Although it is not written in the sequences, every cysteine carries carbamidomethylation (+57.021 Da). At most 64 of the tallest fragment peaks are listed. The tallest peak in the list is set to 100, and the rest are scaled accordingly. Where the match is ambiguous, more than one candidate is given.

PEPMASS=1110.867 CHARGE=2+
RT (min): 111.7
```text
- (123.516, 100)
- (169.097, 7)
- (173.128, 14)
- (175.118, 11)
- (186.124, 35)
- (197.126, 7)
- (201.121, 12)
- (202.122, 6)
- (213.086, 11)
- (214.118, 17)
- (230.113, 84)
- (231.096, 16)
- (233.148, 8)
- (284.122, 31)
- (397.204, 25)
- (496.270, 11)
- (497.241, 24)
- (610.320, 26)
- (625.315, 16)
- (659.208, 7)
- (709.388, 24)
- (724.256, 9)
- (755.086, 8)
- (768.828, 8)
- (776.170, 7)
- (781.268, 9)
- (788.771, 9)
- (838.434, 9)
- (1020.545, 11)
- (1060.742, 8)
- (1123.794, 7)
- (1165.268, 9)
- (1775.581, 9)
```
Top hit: unknown
Measured neutral mass: 2219.719 Da

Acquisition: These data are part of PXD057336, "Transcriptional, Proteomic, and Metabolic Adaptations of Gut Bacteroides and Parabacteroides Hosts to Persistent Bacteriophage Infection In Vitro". Proteins were digested with trypsin. Mass spectrometer: Orbitrap Exploris 480. Fragmentation method: HCD.